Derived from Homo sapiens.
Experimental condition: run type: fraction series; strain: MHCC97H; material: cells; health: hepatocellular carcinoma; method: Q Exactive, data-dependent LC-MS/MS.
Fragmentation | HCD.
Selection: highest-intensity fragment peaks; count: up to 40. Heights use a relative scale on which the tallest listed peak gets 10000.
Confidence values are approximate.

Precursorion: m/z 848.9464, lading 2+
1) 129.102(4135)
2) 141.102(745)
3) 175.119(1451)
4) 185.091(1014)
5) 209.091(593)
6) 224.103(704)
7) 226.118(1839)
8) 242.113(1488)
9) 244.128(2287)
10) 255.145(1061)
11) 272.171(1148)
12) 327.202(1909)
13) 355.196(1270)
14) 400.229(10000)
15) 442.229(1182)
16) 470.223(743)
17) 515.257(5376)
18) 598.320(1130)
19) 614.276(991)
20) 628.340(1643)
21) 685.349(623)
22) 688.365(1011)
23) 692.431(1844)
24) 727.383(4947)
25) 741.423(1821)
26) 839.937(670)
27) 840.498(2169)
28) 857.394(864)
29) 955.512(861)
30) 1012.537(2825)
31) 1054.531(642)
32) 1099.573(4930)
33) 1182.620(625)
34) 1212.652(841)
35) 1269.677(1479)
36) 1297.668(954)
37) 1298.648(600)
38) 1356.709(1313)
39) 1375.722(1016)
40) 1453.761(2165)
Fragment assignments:
175.119 → y1 +R
272.171 → y2 +P
400.229 → y4 +GA
515.257 → y5 +N(deam)
628.340 → y6 +I
741.423 → y7 +L
840.498 → y8 +V
955.512 → y9 +D
1012.537 → y10 +G
1099.573 → y11 +S
1212.652 → y12 +L
1269.677 → y13 +G
1356.709 → y14 +S
1453.761 → y15 +P
727.383 → y15++
244.128 → b2 +KD
598.320 → b6
685.349 → b7 +S
857.394 → b9 +GD
1297.668 → b13
255.145 → y2-NH3
226.118 → b2-H2O
470.223 → b10-NH3++
839.937 → p-H2O++
185.091 → int PS
224.103 → int PSG-H2O
242.113 → int PSG
355.196 → int PSGL
442.229 → int PSGLS
Suggested sequence: KDPSGLSGDVLIN(deam)GAPR
Posterior probability: 99%
Modifications: deamidation on N13
Monoisotopic mass: 1695.8792 Da
Intensity explained: 81%